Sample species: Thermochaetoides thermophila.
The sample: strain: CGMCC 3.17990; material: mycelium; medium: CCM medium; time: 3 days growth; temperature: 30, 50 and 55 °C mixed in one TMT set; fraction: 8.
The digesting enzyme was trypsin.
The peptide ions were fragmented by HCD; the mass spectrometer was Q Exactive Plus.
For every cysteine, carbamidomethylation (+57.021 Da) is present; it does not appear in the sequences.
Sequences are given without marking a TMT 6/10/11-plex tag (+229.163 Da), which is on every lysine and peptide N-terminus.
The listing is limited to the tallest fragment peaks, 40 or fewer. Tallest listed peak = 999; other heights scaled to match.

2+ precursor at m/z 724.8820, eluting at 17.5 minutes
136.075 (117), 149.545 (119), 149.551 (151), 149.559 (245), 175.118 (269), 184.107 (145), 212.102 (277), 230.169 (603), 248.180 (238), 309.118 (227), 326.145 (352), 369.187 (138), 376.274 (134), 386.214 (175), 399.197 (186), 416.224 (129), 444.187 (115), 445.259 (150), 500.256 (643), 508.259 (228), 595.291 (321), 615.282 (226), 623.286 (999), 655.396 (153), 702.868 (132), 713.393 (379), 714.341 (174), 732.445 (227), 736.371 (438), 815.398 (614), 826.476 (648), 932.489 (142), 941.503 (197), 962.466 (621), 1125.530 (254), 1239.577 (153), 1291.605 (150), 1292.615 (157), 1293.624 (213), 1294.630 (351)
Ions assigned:
mz,ion
175.118,y1 +R
416.224,y4 +PSG
713.393,y7 +PVT
826.476,y8 +I
941.503,y9 +D
508.259,b2 +YD
623.286,b3 +D
736.371,b4 +I
932.489,b6 +PV
399.197,y4-NH3
595.291,a3
136.075,immonium Y
230.169,intact tag
Candidate peptides: {"YDDIPVTPSGR": "99%"}
Mods: only the fixed ones; Chemical formula: C61[13C]4H102N15[15N]O21; Theoretical neutral mass: 1447.7510 Da; Error: -1.1 ppm; Matched intensity: 42%; Source protein: ATP-dependent RNA helicase DED1 (CTHT_0065070, G0SG53); Residues the ladder does not order: Y1-D2, P5-V6, P8-G10